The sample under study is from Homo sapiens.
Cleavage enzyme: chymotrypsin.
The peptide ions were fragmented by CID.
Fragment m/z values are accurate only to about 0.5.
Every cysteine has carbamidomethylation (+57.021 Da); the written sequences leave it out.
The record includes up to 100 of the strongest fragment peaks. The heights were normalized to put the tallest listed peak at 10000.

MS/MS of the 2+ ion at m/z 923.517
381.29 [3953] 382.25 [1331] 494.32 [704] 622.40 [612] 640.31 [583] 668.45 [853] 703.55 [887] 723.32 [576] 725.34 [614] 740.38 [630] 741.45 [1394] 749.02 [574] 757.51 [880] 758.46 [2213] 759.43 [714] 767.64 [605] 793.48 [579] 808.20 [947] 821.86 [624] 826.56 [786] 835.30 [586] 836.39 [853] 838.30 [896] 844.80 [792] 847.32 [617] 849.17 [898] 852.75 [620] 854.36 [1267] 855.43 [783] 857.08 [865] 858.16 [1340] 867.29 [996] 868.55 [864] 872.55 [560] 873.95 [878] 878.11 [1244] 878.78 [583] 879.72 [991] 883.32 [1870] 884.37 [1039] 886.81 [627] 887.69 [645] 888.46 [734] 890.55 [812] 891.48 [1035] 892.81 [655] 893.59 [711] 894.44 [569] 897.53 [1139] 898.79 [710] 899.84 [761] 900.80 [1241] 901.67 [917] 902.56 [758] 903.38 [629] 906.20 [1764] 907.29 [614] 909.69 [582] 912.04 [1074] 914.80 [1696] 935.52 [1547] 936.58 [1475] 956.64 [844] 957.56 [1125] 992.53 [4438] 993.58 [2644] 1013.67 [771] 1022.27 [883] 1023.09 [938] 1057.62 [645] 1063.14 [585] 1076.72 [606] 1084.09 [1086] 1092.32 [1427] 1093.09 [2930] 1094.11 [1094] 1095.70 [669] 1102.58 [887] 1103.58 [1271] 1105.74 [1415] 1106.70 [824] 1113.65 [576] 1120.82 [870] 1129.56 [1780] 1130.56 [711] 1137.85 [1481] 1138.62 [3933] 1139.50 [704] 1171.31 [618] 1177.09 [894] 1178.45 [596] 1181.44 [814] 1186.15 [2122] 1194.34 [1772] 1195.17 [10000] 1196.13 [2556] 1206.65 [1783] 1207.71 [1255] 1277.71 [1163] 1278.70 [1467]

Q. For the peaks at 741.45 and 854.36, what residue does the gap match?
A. Spacing 112.91 -> leucine or isoleucine (L/I), residue mass 113.08.

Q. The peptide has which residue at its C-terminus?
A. W (tryptophan).

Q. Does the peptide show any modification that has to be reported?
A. Affirmative: cyclisation to pyroglutamate on the N-terminus.

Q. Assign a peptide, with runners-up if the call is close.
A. (pyro)-QLSEKATLGPAVRPLPW (confidence 99%)

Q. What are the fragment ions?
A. 494.32 y4-H2O, 622.40 b6-H2O, 640.31 b6, 668.45 y5, 703.55 y13 2+, 723.32 b7-H2O, 741.45 b7, 836.39 b8-H2O, 854.36 b8, 855.43 b8 13C, 893.59 b9-H2O, 935.52 y8, 992.53 y9, 993.58 y9 13C, 1105.74 y10, 1106.70 y10 13C, 1206.65 y11, 1207.71 y11 13C, 1277.71 y12